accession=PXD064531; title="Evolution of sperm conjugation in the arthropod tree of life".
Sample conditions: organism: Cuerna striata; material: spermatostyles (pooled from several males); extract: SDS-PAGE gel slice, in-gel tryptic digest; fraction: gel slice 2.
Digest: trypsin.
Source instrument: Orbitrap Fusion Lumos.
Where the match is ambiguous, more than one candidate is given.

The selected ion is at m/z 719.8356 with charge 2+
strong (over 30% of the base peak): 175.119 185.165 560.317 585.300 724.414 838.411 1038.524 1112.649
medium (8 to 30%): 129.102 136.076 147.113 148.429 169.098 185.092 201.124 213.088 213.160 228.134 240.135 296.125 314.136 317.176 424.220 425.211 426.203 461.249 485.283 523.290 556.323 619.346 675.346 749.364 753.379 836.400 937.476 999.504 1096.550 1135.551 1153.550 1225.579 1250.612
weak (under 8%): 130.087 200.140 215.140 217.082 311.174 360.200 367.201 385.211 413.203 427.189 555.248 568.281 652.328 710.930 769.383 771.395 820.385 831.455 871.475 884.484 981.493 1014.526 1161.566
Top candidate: GMPDTVYDVTANR
Reliability: 0.99
Elemental formula: C60H95N17O22S | Calculated mass: 1437.6558 Da | Cleavages seen: 10 of 12 | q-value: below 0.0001 | From protein: Uncharacterized protein (g.33435, A0A1B6ELS0) | Protein positions: 156-168 | Order not shown by the fragments: G1-M2, A11-N12
Peaks accounted for: y1 (175.119), y3 (360.200), y4 (461.249), y5 (560.317), y6 (675.346), y7 (838.411), y8 (937.476), y9 (1038.524), y10 (1153.550), y11 (1250.612), y10-H2O (1135.551), y10-H2O 2+ (568.281), internal-PDT-H2O (296.125), internal-PDT (314.136), internal-PDTV (413.203), Y immonium (136.076)